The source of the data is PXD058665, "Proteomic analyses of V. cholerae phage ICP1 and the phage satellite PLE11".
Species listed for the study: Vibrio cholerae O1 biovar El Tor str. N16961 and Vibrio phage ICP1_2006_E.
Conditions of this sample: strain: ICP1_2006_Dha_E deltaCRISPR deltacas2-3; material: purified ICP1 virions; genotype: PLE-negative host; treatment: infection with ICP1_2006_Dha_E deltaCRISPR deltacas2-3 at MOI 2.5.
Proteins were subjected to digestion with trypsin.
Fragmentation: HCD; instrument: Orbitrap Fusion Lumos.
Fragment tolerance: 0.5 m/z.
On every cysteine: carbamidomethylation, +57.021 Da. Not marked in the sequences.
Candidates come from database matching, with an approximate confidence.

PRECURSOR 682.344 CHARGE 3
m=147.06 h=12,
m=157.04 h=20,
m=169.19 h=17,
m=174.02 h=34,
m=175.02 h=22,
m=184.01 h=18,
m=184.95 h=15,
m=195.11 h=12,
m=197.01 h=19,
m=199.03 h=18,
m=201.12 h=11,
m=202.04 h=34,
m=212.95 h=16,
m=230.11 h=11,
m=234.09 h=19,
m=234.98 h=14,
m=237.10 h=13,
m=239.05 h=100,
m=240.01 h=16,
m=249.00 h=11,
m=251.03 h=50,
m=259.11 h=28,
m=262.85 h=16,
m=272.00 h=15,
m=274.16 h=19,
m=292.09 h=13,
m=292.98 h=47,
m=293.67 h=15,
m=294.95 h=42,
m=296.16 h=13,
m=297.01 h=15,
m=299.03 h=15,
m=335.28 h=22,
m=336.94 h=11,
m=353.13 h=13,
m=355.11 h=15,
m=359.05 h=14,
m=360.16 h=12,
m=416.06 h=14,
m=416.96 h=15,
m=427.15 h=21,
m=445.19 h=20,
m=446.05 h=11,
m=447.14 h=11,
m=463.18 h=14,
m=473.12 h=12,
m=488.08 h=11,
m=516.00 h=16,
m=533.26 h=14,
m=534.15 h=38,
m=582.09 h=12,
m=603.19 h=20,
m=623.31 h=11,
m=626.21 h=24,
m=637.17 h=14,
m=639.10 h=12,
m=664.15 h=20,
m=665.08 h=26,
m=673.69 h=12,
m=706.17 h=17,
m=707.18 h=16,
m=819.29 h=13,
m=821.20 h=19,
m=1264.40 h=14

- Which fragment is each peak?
  147.06: y(1) | 234.09: y(2) | 335.28: y(3) | 463.18: y(4) | 534.15: y(5) | 706.17: y(7) | 821.20: y(8) | 202.04: b(2) | 259.11: b(3) | 445.19: y(4)-H2O | 184.01: b(2)-H2O | 473.12: b(5)-H2O | 637.17: b(6)-NH3 | 174.02: a(2)

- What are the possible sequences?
  NSGMTYKPVVFDTAAQTSK - 0.99

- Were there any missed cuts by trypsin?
  No missed sites.

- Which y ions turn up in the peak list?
  y1, y2, y3, y4, y5, y7 and y8.

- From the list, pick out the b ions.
  b2 and b3.